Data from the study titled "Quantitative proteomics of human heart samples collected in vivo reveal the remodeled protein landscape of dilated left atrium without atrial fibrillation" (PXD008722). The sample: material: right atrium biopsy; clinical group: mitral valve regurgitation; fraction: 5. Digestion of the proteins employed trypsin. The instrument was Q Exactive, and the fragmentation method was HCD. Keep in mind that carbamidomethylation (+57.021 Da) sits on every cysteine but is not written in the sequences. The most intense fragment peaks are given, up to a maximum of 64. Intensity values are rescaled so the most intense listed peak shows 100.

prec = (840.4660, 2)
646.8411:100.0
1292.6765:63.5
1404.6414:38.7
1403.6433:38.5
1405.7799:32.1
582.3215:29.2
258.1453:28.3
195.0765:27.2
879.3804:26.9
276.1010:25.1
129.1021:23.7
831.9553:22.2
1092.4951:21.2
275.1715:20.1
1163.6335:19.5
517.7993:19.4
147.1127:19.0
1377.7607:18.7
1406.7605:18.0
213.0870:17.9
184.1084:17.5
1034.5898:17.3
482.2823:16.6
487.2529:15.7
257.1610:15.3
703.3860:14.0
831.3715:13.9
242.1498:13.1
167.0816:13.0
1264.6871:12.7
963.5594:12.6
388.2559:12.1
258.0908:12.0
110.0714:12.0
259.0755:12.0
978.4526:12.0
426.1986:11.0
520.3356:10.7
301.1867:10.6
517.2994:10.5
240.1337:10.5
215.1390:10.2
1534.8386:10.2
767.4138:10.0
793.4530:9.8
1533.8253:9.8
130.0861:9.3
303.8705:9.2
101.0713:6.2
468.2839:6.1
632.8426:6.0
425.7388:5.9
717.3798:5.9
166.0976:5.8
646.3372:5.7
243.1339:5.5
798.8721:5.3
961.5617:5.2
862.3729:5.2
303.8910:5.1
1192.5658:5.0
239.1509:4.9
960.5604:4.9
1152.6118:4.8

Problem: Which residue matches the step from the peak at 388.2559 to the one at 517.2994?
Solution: Peak-to-peak difference 129.0435; matches glutamate (E), residue mass 129.0426.

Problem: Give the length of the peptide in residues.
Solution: A total of 14 residues.

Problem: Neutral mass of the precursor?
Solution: That works out to 1678.917 Da: (m/z − 1.00728) × 2.

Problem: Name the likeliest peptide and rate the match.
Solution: RILHCLGLAEEIQK [99%]

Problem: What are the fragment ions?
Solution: 646.8411 b11(2+) | 1292.6765 b11 | 1405.7799 b12 | 582.3215 b10(2+) | 258.1453 y2-NH3 | 129.1021 y1-H2O | 831.9553 p-NH3(2+) | 275.1715 y2 | 1163.6335 b10 | 517.7993 b9(2+) | 147.1127 y1 | 1377.7607 a12 | 1034.5898 b9 | 482.2823 b8(2+) | 257.1610 y2-H2O | 703.3860 b12(2+) | 242.1498 int. IQ | 1264.6871 a11 | 963.5594 b8 | 388.2559 y3 | 110.0714 H immonium | 520.3356 b4 | 517.2994 y4 | 215.1390 int. EI-CO | 1534.8386 b13 isotope | 767.4138 b13(2+) | 793.4530 b6 | 1533.8253 b13 | 130.0861 y1-NH3 | 101.0713 Q immonium | 425.7388 b7(2+) | 717.3798 y6 | 646.3372 y5 | 243.1339 int. EI

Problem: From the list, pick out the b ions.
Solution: b4, b6, b7, b8, b9, b10, b11, b12 and b13.